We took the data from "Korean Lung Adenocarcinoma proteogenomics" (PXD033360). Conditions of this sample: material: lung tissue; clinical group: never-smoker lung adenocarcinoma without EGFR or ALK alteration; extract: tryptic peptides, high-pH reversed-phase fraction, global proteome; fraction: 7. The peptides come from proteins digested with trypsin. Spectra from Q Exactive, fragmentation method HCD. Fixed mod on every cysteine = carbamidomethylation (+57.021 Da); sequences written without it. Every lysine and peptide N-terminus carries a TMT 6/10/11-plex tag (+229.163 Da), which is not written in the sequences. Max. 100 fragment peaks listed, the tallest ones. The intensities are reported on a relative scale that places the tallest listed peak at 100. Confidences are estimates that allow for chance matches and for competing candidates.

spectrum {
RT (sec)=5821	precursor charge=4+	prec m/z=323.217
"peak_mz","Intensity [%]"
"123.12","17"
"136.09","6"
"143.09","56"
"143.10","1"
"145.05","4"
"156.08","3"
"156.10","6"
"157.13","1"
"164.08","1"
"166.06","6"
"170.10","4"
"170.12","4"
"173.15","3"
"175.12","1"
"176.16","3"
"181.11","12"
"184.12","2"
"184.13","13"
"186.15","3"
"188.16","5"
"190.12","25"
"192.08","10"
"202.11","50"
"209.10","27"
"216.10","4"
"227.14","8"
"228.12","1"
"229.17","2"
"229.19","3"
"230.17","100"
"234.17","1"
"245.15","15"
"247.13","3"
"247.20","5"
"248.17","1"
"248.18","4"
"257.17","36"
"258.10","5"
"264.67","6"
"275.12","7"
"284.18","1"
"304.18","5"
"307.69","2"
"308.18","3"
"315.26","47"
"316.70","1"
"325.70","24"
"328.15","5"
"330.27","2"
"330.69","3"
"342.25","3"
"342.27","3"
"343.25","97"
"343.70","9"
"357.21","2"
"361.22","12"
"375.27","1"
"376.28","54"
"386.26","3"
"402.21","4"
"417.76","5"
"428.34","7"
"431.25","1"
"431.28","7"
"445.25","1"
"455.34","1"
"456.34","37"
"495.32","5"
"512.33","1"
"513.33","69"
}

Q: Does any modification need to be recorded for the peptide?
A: Modifications to report: none.

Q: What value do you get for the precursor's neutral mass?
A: 1288.839 Da, which is the difference m/z − 1.00728 multiplied by 4.

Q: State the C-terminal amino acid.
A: K, that is, lysine.

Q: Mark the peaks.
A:
y1	376.28
y2	513.33
y2 2+	257.17
y3 2+	325.70
y4 2+	361.22
y5 2+	417.76
b1	343.25
b2	456.34
y2-H2O	495.32
a1	315.26
a2	428.34
int(AH-CO)	181.11
int(AH)	209.10
int(HH-CO)	247.13
int(HH)	275.12
cleaved tag	230.17

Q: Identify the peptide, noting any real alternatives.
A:
1. LLLAHHK	99%

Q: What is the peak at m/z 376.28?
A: Peak m/z 376.28 -> y1: the last residue (K), charge 1+.

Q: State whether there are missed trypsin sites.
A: It has none.

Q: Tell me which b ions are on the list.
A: b1 and b2.

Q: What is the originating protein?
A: Exportin-6 (XPO6, Q96QU8), residues 94 to 100.